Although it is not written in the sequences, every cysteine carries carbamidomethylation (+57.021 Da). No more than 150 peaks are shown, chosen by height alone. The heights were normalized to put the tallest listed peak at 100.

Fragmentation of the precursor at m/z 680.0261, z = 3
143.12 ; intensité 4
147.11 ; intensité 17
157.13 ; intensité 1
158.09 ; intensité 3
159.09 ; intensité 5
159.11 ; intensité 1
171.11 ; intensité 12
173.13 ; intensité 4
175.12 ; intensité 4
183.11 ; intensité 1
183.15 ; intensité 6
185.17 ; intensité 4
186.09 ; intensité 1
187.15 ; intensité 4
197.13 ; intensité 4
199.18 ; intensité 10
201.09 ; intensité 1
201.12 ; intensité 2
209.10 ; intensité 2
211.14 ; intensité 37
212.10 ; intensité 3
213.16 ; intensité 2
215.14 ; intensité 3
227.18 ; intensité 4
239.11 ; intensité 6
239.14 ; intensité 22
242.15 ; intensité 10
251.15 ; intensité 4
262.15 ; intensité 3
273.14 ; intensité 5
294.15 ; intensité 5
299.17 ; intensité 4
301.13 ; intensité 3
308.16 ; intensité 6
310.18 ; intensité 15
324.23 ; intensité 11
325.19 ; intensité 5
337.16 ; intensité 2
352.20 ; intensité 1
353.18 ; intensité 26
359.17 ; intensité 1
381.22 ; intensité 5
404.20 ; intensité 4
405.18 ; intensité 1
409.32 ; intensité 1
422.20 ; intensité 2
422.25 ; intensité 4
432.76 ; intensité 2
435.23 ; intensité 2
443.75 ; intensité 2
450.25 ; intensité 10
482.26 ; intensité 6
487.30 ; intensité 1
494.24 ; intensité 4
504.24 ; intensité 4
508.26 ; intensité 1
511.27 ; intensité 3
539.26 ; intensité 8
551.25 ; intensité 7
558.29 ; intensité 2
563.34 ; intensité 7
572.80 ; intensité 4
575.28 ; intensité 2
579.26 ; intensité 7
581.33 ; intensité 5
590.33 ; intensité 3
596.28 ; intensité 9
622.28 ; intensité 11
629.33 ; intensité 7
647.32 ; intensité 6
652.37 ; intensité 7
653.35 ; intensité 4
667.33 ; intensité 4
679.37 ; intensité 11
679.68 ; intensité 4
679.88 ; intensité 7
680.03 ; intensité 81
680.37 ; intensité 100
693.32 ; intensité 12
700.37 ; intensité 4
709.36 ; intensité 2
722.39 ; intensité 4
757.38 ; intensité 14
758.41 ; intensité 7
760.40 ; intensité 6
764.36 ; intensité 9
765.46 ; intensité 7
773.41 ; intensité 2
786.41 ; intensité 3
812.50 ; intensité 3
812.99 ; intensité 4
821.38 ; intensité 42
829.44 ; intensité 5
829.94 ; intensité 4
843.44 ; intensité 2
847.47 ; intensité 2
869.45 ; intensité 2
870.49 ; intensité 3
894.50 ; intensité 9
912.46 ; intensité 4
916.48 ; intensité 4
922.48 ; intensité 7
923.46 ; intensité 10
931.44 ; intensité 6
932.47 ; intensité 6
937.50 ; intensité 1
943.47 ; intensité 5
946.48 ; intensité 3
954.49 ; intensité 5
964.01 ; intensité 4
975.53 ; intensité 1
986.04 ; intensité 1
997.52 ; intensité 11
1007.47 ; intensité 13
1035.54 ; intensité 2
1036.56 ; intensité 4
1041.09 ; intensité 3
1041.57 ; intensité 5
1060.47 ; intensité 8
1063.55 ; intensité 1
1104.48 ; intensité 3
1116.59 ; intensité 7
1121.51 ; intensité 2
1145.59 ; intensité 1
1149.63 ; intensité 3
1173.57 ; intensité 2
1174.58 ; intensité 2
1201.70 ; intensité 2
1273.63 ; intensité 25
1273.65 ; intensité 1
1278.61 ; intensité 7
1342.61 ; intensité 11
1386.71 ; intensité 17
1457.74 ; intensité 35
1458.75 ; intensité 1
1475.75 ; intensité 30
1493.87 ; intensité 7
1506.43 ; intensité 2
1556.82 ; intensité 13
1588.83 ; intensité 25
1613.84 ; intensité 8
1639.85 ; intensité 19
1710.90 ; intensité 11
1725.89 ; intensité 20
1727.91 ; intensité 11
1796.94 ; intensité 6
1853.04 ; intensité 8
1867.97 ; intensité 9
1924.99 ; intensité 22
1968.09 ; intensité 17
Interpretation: none found
Measured neutral mass: 2037.056 Da

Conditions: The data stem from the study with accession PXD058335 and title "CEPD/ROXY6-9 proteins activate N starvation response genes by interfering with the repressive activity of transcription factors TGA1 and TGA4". Sample source (organism): Arabidopsis thaliana. Digestion enzyme: trypsin. Run on Q Exactive HF. The peak lists were processed by MaxQuant, which moves fragments of known charge to their 1+ m/z.